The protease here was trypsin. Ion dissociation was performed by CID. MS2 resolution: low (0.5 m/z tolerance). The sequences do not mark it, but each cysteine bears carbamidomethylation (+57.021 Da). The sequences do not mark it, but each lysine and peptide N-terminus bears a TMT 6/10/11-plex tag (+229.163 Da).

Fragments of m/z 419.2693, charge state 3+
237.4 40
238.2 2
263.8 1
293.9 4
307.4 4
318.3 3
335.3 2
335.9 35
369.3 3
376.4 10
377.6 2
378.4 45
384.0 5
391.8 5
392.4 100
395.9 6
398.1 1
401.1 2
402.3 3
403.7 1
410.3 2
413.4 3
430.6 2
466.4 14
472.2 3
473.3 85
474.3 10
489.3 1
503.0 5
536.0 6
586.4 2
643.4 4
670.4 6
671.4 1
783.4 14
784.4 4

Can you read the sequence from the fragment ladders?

Precursor record: m/z 419.2693 | charge 3+ | neutral mass 1254.786 Da.

y ions, from the C-terminus, starting at water plus a proton (19.018):
y1 376.4: +357.4 = K(+229.16)
y2 473.3: +96.9 = P
y3 586.4: +113.1 = L/I
y4 643.4: +57.0 = G
Step from the last y ion to MH+: 612.4 = an unread stretch

b ladder, starting at 1.007 for a proton, read from the N-terminus:
b2 466.4: +465.4 = a gap that could be H + V, after taking off the terminal +229.16
b4 670.4: +204.0 = a gap that could be F + G, or G + M(+15.99)
b5 783.4: +113.0 = L/I
Last b ion to whole peptide (MH+, less water): 454.4 = a gap that could be K(+229.16) + P

Across the two ladders, b 466.4 to the complement of y 643.4: 147.0 = F

Sequence with mass gaps: [gap 465.4]FGLPK. L is written for L/I.

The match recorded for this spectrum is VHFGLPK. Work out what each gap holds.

465.4: (+229.16)-VH, 465.290 by calculation
Whole peptide: calculated 1254.785 Da, measured 1254.786.

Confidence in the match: 99%
Fragment matches: 237.4 (y2^2+), 293.9 (y3^2+), 307.4 (b3^2+), 335.9 (b4^2+), 376.4 (y1), 377.6 (y1 13C), 392.4 (b5^2+), 395.9 (y5^2+), 466.4 (b2), 473.3 (y2), 474.3 (y2 13C), 586.4 (y3), 643.4 (y4), 670.4 (b4), 671.4 (b4 13C), 783.4 (b5), 784.4 (b5 13C)